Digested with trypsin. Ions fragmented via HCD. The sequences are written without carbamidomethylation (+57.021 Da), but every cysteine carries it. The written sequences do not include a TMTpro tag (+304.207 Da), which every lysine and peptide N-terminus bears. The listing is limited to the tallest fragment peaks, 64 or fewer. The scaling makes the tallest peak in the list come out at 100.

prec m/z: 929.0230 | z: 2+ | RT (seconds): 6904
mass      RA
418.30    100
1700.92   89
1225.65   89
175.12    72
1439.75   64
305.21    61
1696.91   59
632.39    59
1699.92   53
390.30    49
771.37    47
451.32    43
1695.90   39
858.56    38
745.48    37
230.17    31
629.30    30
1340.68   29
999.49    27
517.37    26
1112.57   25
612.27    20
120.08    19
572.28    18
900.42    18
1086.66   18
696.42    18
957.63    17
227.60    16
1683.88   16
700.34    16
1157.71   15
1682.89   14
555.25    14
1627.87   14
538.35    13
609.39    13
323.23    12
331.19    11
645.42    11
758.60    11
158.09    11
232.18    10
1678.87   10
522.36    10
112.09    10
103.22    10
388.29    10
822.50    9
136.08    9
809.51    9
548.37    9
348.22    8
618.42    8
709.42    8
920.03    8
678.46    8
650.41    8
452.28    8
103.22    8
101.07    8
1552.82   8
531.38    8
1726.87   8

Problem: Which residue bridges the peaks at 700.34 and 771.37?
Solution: The observed gap, 71.03, agrees with the residue mass of alanine (A), 71.04.

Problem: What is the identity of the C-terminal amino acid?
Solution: The residue is arginine (R).

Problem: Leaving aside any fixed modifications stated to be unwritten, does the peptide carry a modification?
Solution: No, none.

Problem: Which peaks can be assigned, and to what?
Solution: Q immonium (101.07), R-NH3 immonium (112.09), y1-NH3 (158.09), y1 (175.12), intact tag (305.21), a1 (390.30), b1 (418.30), b2 (517.37), y5-NH3 (555.25), y5 (572.28), y6-NH3 (612.27), y6 (629.30), b3 (632.39), y7 (700.34), b4 (745.48), y8 (771.37), b5 (858.56), y9 (900.42), b6 (957.63), y10 (999.49), b7 (1086.66), y11 (1112.57), b8 (1157.71), y12 (1225.65), y13 (1340.68), y14 (1439.75)

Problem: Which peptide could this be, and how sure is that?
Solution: IVDLLVEAAGPGQDR [confident]